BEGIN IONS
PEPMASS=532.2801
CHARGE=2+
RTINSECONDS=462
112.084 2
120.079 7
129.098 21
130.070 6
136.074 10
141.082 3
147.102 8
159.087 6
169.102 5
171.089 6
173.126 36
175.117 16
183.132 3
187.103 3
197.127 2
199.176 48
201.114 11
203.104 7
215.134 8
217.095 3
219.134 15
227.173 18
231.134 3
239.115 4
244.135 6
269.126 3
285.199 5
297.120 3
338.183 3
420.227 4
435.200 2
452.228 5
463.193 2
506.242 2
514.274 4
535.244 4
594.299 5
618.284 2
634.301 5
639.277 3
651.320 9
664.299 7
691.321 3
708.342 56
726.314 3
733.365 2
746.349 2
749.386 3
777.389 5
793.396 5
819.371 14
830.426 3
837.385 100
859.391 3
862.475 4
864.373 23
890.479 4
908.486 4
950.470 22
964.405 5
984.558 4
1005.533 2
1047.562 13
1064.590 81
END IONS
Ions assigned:
- 136.074: immonium Y
- 175.117: y1
- 227.173: b2
- 338.183: y2
- 435.200: y3-NH3
- 452.228: y3
- 594.299: y5
- 651.320: y6
- 691.321: y7-NH3
- 708.342: y7
- 819.371: y8-H2O
- 837.385: y8
- 950.470: y9
Candidates:
1. ILEGGAANYR (prob. 99%)
Modifications: none | Theoretical neutral mass: 1062.5458 Da | Mass error: -0.2 ppm | Share of listed intensity explained: 38% | Cleavages seen: 8 of 9 | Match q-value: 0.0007

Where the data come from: The peptides result from digestion with trypsin.